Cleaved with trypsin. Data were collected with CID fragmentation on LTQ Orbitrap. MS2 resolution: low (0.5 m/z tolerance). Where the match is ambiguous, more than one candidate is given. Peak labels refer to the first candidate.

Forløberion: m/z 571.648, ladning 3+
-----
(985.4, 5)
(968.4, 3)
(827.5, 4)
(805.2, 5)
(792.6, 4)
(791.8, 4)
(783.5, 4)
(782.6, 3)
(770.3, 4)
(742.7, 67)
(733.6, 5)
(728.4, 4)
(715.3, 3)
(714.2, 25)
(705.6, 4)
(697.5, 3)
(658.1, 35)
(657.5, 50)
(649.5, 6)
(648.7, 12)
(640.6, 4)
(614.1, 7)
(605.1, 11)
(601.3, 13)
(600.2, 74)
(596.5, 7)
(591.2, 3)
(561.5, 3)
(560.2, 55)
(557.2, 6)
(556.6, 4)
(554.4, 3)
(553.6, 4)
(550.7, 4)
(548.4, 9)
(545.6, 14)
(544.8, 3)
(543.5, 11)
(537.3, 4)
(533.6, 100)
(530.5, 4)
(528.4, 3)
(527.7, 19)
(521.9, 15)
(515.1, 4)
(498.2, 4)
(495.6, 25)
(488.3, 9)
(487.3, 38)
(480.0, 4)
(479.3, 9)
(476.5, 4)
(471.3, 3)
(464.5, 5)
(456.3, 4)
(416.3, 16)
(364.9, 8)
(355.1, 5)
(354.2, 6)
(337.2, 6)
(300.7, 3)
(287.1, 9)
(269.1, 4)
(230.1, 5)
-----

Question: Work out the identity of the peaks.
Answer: b2 = 230.1 | b3-H2O = 269.1 | b3 = 287.1 | y3 = 416.3 | y8++ = 479.3 | y4 = 487.3 | y4 13C = 488.3 | y13+++ = 495.6 | b5-NH3 = 498.2 | b5 = 515.1 | y14+++ = 533.6 | y9++ = 543.5 | b10-H2O++ = 548.4 | b10++ = 557.2 | y5 or y10++ = 600.2 | y11++ = 657.5 | y12++ = 714.2 | y6 = 728.4 | y13++ = 742.7 | b9 = 985.4

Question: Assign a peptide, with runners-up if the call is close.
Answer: DNGIDLKNDKLALQR (0.99)

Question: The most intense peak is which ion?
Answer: The peak at m/z 533.6 is the ion y14+++, which here means the last 14 residues (NGIDLKNDKLALQR), charge 3+.

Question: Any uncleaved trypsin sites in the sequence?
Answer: The number of missed sites is 2: after K7 and K10.

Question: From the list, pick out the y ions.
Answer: y3, y4, y6, y8, y9, y11, y12, y13 and y14.

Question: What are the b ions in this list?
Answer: b2, b3, b5, b9 and b10.